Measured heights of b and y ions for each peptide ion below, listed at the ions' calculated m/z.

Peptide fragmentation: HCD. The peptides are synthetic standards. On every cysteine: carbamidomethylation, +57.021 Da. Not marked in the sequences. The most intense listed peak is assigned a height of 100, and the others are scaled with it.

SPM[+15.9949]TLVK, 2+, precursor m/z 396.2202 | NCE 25
147.113   21 = y1
185.092   12 = b2
246.181   5 = y2
304.178   3 = y5^2
352.704   100 = y6^2
359.265   2 = y3
433.175   3 = b4
460.313   9 = y4
546.259   4 = b5
607.348   24 = y5
645.328   6 = b6
704.401   9 = y6

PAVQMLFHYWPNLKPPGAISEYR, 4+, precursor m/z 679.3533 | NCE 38
169.097   49 = b2
175.119   22 = y1
268.166   15 = b3
338.182   23 = y2
396.224   11 = b4
446.730   29 = y8^2
462.742   15 = b8^2
495.256   62 = y9^2
527.265   5 = b5
544.273   9 = b9^2
554.257   14 = y4
637.313   6 = b10^2
640.349   8 = b6
643.332   4 = y16^3
667.341   8 = y5
685.839   5 = b11^2
721.394   6 = y13^2
738.378   11 = y6
787.417   9 = b7
795.400   35 = y7
814.433   6 = y14^2
892.452   58 = y8
924.476   5 = b8
989.505   100 = y9
1087.539   10 = b9
1117.600   7 = y10
1273.619   8 = b10
1441.780   7 = y13

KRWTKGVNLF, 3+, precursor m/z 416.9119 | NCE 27
166.086   100 = y1
236.145   1 = b3^2
279.170   7 = y2
285.203   2 = b2
350.716   3 = b5^2
379.227   2 = b6^2
428.761   14 = b7^2
485.783   66 = b8^2
542.325   96 = b9^2
560.817   1 = y9^2
572.330   4 = b4
677.398   1 = y6
700.425   6 = b5
757.447   2 = b6
856.515   8 = b7
970.558   2 = b8

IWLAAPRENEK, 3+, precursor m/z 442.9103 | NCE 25
147.113   2 = y1
276.155   1 = y2
300.171   16 = b2
386.701   3 = y6^2
390.198   1 = y3
413.255   1 = b3
422.220   7 = y7^2
457.738   19 = y8^2
484.292   1 = b4
514.280   100 = y9^2
607.320   51 = y10^2
772.395   5 = y6
843.432   4 = y7
914.469   8 = y8
1027.553   1 = y9

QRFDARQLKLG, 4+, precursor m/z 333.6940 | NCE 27
189.123   79 = y2
317.218   30 = y3
357.735   12 = y6^2
387.704   14 = b6^2
393.253   100 = y7^2
401.903   15 = y10^3
430.302   7 = y4
432.235   10 = b3
450.767   21 = y8^2
508.275   79 = b8^2
524.301   6 = y9^2
618.299   8 = b5

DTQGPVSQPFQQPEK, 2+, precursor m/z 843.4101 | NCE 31
147.113   6 = y1
217.082   5 = b2
276.155   3 = y2
345.140   4 = b3
373.208   50 = y3
402.162   14 = b4
437.227   1 = y7^2
499.215   2 = b5
501.256   25 = y8^2
598.283   6 = b6
629.325   8 = y5
642.833   12 = y11^2
671.344   6 = y12^2
685.315   3 = b7
735.373   2 = y13^2
776.394   4 = y6
813.374   4 = b8
873.446   100 = y7
1001.505   8 = y8
1057.495   1 = b10
1088.537   42 = y9
1185.553   1 = b11
1187.605   5 = y10
1284.658   19 = y11
1313.612   2 = b12
1341.680   24 = y12

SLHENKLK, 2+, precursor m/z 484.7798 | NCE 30
147.113   20 = y1
201.123   6 = b2
260.197   7 = y2
338.182   15 = b3
355.185   1 = b6^2
384.722   100 = y6^2
388.292   2 = y3
411.727   3 = b7^2
441.264   9 = y7^2
467.225   6 = b4
502.335   9 = y4
581.268   4 = b5
631.377   24 = y5
709.363   8 = b6
768.436   26 = y6
822.447   8 = b7

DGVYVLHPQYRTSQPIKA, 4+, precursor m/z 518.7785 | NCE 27
173.056   6 = b2
218.150   6 = y2
272.124   10 = b3
428.287   1 = y4
430.238   3 = y11^3
435.187   1 = b4
475.925   5 = y12^3
506.256   1 = b13^3
513.619   19 = y13^3
546.642   18 = y14^3
596.328   1 = y10^2
600.997   100 = y15^3
634.019   9 = y16^3
644.854   19 = y11^2
647.340   1 = b6
653.027   3 = y17^3
713.383   8 = y12^2
769.926   9 = y13^2
819.460   3 = y14^2
1288.701   1 = y11

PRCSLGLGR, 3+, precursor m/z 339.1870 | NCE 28
175.119   31 = y1
207.600   5 = b3^2
232.140   25 = y2
251.116   18 = b4^2
254.161   6 = b2
345.224   14 = y3
402.246   100 = y4
414.192   4 = b3
459.751   5 = y8^2
501.224   48 = b4
515.330   8 = y5
671.329   9 = b6

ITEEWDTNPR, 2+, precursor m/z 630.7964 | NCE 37
175.119   17 = y1
215.139   25 = b2
272.172   40 = y2
344.182   4 = b3
386.215   12 = y3
473.224   3 = b4
487.262   100 = y4
602.289   63 = y5
788.369   72 = y6
917.411   49 = y7
1046.454   52 = y8
1086.474   1 = b9
1147.501   33 = y9

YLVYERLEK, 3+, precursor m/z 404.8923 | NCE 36
147.113   15 = y1
276.155   3 = y2
277.155   8 = b2
337.695   2 = y5^2
389.239   3 = y3
419.227   11 = y6^2
468.761   5 = y7^2
469.261   3 = b7^2
545.341   13 = y4
674.383   40 = y5
837.446   100 = y6
936.515   12 = y7
937.514   6 = b7

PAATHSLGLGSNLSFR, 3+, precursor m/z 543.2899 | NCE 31
169.097   28 = b2
175.119   21 = y1
239.624   16 = b5^2
240.134   11 = b3
283.140   53 = b6^2
322.187   9 = y2
339.682   16 = b7^2
368.193   61 = b8^2
409.219   47 = y3
424.735   11 = b9^2
453.246   13 = b10^2
478.241   10 = b5
522.303   28 = y4
532.298   7 = y10^2
553.783   8 = b12^2
565.273   11 = b6
636.346   32 = y5
644.344   15 = y12^2
723.378   31 = y6
730.386   17 = y14^2
735.378   31 = b8
765.905   40 = y15^2
780.400   100 = y7
893.484   15 = y8
950.505   72 = y9
1063.589   11 = y10